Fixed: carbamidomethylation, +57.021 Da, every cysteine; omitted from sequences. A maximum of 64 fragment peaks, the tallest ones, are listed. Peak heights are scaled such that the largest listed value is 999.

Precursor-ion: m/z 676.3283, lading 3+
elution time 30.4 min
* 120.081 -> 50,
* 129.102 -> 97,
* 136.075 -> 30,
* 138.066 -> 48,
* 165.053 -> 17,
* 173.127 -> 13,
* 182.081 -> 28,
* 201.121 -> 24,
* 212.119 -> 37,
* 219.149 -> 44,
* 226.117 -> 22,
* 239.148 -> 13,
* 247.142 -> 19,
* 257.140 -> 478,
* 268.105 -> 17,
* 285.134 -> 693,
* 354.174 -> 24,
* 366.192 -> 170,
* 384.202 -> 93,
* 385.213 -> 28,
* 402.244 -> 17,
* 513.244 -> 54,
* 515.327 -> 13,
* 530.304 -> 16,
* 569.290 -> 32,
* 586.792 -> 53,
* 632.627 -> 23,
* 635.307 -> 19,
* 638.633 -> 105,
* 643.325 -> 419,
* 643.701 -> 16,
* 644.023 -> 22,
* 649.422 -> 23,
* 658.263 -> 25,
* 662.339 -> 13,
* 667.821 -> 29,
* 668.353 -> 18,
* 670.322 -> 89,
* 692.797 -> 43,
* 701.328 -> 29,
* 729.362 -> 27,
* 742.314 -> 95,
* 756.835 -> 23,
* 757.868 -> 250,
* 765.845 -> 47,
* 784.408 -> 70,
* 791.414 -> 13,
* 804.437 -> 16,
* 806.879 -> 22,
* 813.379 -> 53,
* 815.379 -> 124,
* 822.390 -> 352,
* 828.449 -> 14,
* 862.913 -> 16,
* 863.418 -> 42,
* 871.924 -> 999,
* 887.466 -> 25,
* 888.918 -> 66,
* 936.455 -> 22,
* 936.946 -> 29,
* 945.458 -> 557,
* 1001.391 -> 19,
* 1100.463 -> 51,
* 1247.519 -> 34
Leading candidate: HFVEGGDAGNREDQINRL 99%
Modified residues: none
Chemical formula: C84H131N29O30
Bonds covered: 10 of 17
Protein: Large ribosomal subunit protein uL30 (RPL7, P18124)
Organism: Homo sapiens
Observed mass: 2025.963 Da
Residues whose order the peaks leave open: G6-D7, A8-R11, E12-D13, N16-L18
Annotated peaks:
y3: 402.244
y4: 515.327
y7: 887.466
y13++: 729.362
y14++: 757.868
y15++: 822.390
y16++: 871.924
y17++: 945.458
b2: 285.134
b3: 384.202
b4: 513.244
b7: 742.314
b13++: 692.797
y16-H2O++: 862.913
y16-NH3++: 863.418
y17-H2O++: 936.455
y17-NH3++: 936.946
b3-H2O: 366.192
a2: 257.140
prec-H2O+++: 670.322
FV-CO internal: 219.149
FV internal: 247.142
imm(F): 120.081

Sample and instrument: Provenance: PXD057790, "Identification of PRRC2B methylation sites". Sample from Homo sapiens. Experimental condition: strain: HEK 293T; extract: chymotrypsin digest. Digestion protease: chymotrypsin. Instrument and fragmentation method: Q Exactive, HCD.